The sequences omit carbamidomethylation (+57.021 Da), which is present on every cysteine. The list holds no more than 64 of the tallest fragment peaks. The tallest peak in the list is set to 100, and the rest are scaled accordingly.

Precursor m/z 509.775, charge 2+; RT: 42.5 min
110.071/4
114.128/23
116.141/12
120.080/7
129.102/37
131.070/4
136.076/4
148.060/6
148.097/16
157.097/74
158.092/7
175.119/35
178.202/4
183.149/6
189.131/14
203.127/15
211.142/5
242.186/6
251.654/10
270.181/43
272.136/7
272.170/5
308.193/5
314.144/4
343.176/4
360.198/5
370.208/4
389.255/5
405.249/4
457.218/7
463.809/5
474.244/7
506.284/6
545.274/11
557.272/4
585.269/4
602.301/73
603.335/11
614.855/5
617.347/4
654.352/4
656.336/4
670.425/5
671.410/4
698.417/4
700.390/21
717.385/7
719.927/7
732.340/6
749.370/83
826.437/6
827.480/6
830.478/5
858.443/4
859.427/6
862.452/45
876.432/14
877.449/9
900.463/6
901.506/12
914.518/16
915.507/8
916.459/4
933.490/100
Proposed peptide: [Dimethyl]-GALFGANANR
Reliability: fairly confident
PTMs: dimethylation on the N-terminus
Molecular formula: C44H71N15O13
Calculated mass: 1017.5356 Da
Intensity explained: 63%
Bond coverage: 8 of 9
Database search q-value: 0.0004
Protein: V-type proton ATPase subunit E 1 (Atp6v1e1, P50518)
Neutral mass: 1017.535 Da
Order not fixed by the main ion series: A8-N9
Peaks accounted for:
F immonium	120.080
a2+	129.102
b2+	157.097
y1-NH3+	158.092
y1+	175.119
a3+	242.186
b3+	270.181
y2-NH3+	272.136
internal GANA	314.144
y3-NH3+	343.176
y3+	360.198
y4-NH3+	457.218
y4+	474.244
y5+	545.274
y6-NH3+	585.269
y6+	602.301
y7-NH3+	732.340
y7+	749.370
y8+	862.452
y9-NH3+	916.459
y9+	933.490

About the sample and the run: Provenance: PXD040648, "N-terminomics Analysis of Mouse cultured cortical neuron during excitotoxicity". In terms of species, the sample is from Mus musculus. The study asks which neuronal proteins are proteolytically processed during glutamate-induced excitotoxicity, using N-terminomics (TAILS) on cultured mouse cortical neurons. Untreated neurons and neurons treated with 100 µM glutamate, with or without 20 µM calpeptin, for 30 or 240 min were differentially dimethyl-labelled and combined 1:1, in three biological replicates. These runs appear to be fractions of a calpeptin plus glutamate, 240 min, replicate 3 mix. Sample conditions: strain: C57BL/6; material: primary cortical neurons (embryonic, 7 days in vitro); medium: neurobasal medium with B27; extract: N-terminal peptide enrichment (TAILS); fraction: fraction 1. Proteolysis: trypsin. Which instrument and fragmentation? LTQ Orbitrap and HCD.